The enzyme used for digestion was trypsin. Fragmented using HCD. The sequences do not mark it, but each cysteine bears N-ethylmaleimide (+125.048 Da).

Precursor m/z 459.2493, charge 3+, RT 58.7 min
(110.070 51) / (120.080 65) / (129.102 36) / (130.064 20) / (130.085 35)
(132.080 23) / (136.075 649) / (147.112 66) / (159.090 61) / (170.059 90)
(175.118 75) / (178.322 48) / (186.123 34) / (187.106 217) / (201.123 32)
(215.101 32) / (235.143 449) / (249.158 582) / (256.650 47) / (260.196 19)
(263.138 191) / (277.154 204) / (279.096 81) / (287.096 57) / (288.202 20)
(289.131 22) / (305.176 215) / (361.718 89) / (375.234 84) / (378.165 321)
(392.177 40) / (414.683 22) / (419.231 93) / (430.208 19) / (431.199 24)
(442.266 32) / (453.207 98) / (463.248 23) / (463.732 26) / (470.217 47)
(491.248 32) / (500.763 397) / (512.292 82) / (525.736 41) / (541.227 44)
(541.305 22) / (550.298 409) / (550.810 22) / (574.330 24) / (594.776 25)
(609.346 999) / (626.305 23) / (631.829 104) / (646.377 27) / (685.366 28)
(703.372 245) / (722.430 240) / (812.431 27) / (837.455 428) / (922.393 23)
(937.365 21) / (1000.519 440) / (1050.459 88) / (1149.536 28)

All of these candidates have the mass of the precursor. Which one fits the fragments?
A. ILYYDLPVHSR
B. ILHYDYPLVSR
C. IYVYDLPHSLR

The answer is C. b and y ion matches: 2 for A, 2 for B and 16 for C.

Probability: 99%
Assignments: 110.070 -> immonium H | 136.075 -> immonium Y | 175.118 -> y1 | 201.123 -> int SL | 235.143 -> int YV-CO | 249.158 -> a2 | 256.650 -> y4++ | 263.138 -> int YV | 277.154 -> b2 | 279.096 -> int YD | 288.202 -> y2 | 305.176 -> y5++ | 361.718 -> y6++ | 375.234 -> y3 | 378.165 -> int VYD | 419.231 -> y7++ | 491.248 -> int VYDL | 500.763 -> y8++ | 512.292 -> y4 | 541.227 -> int YVYD | 550.298 -> y9++ | 609.346 -> y5 | 631.829 -> y10++ | 722.430 -> y6 | 837.455 -> y7 | 1000.519 -> y8